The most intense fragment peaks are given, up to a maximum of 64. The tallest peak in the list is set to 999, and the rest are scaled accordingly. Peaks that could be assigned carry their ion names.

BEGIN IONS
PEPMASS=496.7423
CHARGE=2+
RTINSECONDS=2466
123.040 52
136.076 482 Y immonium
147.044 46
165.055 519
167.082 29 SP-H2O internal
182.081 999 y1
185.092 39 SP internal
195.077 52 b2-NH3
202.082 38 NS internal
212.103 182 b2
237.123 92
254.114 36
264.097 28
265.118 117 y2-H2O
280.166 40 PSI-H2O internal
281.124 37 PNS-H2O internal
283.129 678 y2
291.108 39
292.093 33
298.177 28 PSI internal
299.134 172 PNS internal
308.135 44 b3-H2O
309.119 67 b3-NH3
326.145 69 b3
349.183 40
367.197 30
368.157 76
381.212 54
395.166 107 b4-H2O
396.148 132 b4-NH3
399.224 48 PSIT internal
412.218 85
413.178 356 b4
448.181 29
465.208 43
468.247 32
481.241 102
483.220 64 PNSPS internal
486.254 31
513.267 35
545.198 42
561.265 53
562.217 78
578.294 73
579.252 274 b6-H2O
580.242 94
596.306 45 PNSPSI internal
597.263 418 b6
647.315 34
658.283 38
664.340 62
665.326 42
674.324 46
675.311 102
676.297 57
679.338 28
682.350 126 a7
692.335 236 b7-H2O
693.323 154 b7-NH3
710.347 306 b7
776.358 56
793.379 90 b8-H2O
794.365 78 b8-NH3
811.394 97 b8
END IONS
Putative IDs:
- NPNSPSITY (99%)
Monoisotopic mass: 991.4611 Da; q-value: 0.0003; Residues whose order the peaks leave open: N1-P2, P5-S6

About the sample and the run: The sample was prepared from Homo sapiens. The workflow contained no protease digestion step. The measurements were made on Q Exactive.